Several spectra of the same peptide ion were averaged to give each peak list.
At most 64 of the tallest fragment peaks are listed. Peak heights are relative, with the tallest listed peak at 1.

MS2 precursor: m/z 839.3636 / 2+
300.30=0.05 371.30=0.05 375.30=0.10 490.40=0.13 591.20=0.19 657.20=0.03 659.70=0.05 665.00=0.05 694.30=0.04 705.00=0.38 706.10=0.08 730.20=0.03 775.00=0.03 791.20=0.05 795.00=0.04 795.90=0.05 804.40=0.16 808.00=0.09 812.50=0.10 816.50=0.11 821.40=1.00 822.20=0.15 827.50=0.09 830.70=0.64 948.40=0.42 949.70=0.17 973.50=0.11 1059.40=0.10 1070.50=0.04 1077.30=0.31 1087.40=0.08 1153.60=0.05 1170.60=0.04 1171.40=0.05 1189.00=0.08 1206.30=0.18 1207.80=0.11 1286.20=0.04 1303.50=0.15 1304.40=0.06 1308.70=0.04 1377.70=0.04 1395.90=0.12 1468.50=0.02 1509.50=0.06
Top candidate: APDSTEENENTDTVR
Probability correct: 99%
Lower-ranked matches: none
Formula: C65H104N20O32
Theoretical neutral mass: 1676.7126 Da
Matched intensity: 55%
Protein match: 5'-3' exoribonuclease 2 (dhp1, P40848)
Protein positions: 571-585
Order not fixed by the main ion series: A1-P2, D3-S4, N8-E9, T13-R15
Assigned peaks:
371.30 → b4
375.30 → y3
490.40 → y4
591.20 → y5
705.00 → y6
706.10 → y6 isotope
730.20 → b7
795.00 → y14-H2O²⁺
830.70 → parent-H2O²⁺
948.40 → y8
973.50 → b9
1059.40 → y9-H2O or a10
1070.50 → b10-NH3
1077.30 → y9
1087.40 → b10
1170.60 → b11-H2O
1171.40 → b11-NH3
1206.30 → y10
1303.50 → b12
1304.40 → b12 isotope
1377.70 → y12-NH3
1509.50 → y13

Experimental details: The sample was sourced from Schizosaccharomyces pombe. Fragmentation = CID. Fragment masses are of low resolution, good to about 0.5 m/z.